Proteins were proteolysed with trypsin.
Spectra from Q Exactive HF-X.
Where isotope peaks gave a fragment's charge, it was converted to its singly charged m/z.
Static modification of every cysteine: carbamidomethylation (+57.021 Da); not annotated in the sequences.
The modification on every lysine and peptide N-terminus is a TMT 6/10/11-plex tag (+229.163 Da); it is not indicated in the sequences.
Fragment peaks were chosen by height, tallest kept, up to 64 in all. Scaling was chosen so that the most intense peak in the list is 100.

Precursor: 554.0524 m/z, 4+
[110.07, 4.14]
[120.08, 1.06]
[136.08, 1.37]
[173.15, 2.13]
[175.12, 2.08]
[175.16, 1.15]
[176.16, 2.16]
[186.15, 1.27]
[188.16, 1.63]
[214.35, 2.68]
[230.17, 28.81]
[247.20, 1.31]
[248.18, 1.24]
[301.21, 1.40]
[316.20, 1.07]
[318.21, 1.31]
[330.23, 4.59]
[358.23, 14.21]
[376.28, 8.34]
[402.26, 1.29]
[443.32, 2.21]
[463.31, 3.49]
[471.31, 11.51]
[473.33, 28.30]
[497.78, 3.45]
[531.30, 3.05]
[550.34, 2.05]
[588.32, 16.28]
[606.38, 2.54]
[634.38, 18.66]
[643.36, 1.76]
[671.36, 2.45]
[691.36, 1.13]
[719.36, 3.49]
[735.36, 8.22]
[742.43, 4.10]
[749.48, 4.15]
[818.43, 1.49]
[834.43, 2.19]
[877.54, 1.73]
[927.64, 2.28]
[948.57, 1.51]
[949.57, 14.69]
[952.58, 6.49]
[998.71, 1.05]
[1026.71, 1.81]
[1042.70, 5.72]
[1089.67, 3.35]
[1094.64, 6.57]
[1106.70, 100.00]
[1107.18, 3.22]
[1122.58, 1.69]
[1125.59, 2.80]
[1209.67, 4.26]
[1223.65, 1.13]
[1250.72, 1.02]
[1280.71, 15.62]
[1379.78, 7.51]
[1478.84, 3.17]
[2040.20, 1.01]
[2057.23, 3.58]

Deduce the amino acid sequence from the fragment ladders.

Given a precursor m/z of 554.0524 and a charge of 4+, the neutral mass equals 2212.180 Da.

y ladder from the C-terminus, baseline water + proton = 19.018:
y1 376.28: +357.26 = K(+229.16)
y2 463.31: +87.03 = S
y? 1094.64: +631.33 = a stretch of undetermined residues
y? 1209.67: +115.03 = D
y? 1280.71: +71.04 = A
y? 1379.78: +99.07 = V
y? 1478.84: +99.06 = V
Between the last y ion and the whole peptide (MH+): 734.35 = a stretch of undetermined residues

b ladder (N-terminus first), start = proton (1.007):
b1 301.21: +300.20 = A with the terminal +229.16
b2 402.26: +101.05 = T
b3 531.30: +129.04 = E
b4 588.32: +57.02 = G
b5 735.36: +147.04 = M(+15.99)
b6 834.43: +99.07 = V

That gives ATEGM(+15.99)VVAD[gap 631.33]SK; these steps do not settle the rest.

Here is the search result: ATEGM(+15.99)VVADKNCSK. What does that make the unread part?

631.33: K(+229.16)NC(+57.02), 631.331 by calculation
The peptide's calculated mass is 2212.180 Da.

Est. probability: 99%
Identified fragments:
m/z 230.17: intact tag
m/z 301.21: b1+
m/z 376.28: y1+
m/z 402.26: b2+
m/z 463.31: y2+
m/z 531.30: b3+
m/z 588.32: b4+
m/z 671.36: b5-CH4SO+
m/z 735.36: b5+
m/z 834.43: b6+
m/z 1094.64: y5+
m/z 1209.67: y6+
m/z 1280.71: y7+
m/z 1379.78: y8+
m/z 1478.84: y9+